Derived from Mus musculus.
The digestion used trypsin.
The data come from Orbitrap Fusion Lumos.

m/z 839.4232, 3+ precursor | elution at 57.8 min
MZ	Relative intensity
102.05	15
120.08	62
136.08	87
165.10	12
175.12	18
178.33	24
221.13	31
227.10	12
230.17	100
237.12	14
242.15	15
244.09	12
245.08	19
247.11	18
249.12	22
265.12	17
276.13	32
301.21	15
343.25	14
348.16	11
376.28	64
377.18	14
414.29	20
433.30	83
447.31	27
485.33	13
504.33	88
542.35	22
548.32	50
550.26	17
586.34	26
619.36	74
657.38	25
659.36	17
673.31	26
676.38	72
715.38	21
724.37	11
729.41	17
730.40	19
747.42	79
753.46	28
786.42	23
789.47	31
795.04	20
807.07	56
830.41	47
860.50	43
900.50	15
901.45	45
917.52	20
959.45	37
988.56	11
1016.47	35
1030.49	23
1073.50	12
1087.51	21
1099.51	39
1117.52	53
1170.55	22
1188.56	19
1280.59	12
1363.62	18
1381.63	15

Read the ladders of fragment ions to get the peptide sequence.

From precursor m/z 839.4232 and charge 3+, the neutral mass comes to 2515.248 Da.

y ladder, read from the C-terminal end, beginning with water plus a proton (19.018):
y2 447.31: +428.29 = a gap that could be A + K(+229.16)
y3 504.33: +57.02 = G
y4 619.36: +115.03 = D
y5 747.42: +128.06 = Q
y6 860.50: +113.08 = L/I
y7 988.56: +128.06 = Q
Last y -> MH+ (whole peptide): 1527.70 = a stretch of undetermined residues

b ladder as read from the N-terminus, with a proton (1.007) as the base:
b1 343.25: +342.24 = L/I with the terminal +229.16
b3 586.34: +243.09 = a gap that could be D + Q, or E + N, or G + W
b4 715.38: +129.04 = E
b5 830.41: +115.03 = D
b6 959.45: +129.04 = E
b7 1016.47: +57.02 = G
b8 1117.52: +101.05 = T
b9 1280.59: +163.07 = Y
b10 1381.63: +101.04 = T

From b 1381.63, y 988.56 and the neutral mass: 147.07 = F

What the steps support is (tmt)-L(243.09 Da)EDEGTYTFQLQDG(428.29 Da); they leave the rest open. L = Leu or Ile.

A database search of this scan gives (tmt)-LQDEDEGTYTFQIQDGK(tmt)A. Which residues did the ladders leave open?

243.09 = QD (calculated 243.086)
428.29 = K(tmt)A (calculated 428.295)
The peptide's calculated mass is 2515.248 Da.

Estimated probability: 0.99
Labelled peaks: cleaved tag = 230.17; y_3 = 504.33; immonium Y = 136.08; y_5 = 747.42; y_4 = 619.36; immonium F = 120.08; b_8 = 1117.52; b_5 = 830.41; y_14++ = 901.45; y_6 = 860.50; b_8-H2O = 1099.51; b_6 = 959.45; b_7 = 1016.47; FQ internal = 276.13; TF-CO internal = 221.13; y_2 = 447.31; b_3 = 586.34; TF internal = 249.12; y_17++ = 1087.51; b_4 = 715.38; DE internal = 245.08; y_5-NH3 = 730.40; TY-H2O internal = 247.11; b_10-H2O = 1363.62; y_5-H2O = 729.41; TY internal = 265.12; immonium E = 102.05; QI internal = 242.15; b_10 = 1381.63; b_1 = 343.25; TY-CO internal = 237.12; TFQ internal = 377.18; QD internal = 244.09; b_9 = 1280.59; y_7 = 988.56